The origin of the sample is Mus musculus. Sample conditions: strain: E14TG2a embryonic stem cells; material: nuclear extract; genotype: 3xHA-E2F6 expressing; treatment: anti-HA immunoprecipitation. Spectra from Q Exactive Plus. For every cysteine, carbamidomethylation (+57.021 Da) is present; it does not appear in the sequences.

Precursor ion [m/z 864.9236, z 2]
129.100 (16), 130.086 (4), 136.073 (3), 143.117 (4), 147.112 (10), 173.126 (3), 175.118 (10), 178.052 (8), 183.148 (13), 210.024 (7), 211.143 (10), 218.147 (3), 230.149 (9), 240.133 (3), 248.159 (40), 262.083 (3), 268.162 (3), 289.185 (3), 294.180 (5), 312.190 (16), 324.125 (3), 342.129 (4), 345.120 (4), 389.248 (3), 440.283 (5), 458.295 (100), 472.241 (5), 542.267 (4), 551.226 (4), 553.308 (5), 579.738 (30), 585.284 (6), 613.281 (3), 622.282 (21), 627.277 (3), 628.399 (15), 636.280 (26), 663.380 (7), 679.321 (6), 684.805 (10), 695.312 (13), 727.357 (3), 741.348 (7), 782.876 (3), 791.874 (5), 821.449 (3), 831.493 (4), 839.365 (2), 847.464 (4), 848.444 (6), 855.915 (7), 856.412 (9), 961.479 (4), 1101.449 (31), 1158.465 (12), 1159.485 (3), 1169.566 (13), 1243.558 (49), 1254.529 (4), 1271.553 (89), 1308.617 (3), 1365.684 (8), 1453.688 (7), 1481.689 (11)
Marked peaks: 147.112 y1 +K, 248.159 y2 +T, 458.295 y4 +PI, 628.399 y6 +GI, 542.267 b5, 679.321 b6 +H, 1101.449 b9 +CFD, 551.226 b9 2+, 1158.465 b10 +G, 579.738 b10 2+, 1271.553 b11 +I, 636.280 b11 2+, 684.805 b12 2+ +P, 1481.689 b13 +I, 741.348 b13 2+, 791.874 b14 2+ +T, 129.100 y1-H2O, 130.086 y1-NH3, 230.149 y2-H2O, 440.283 y4-H2O, 1169.566 y10-H2O, 585.284 y10-H2O 2+, 1254.529 b11-NH3, 627.277 b11-H2O 2+, 1243.558 a11, 1453.688 a13, 855.915 p-H2O 2+, 856.412 p-NH3 2+, 183.148 internal IP-CO, 211.143 internal IP, 268.162 internal GIP, 294.180 internal PIT-H2O, 312.190 internal PIT, 1159.485 b10 isotope
Suggested sequence: AANREHCFDGIPITK, probability 0.99
Elemental formula: C74H117N23O23S
Mass error: -5.0 ppm
From protein: Coronin-2B (Coro2b, Q8BH44)
Measured neutral mass: 1727.833 Da
Residues the ladder does not order: A1-E5, C7-D9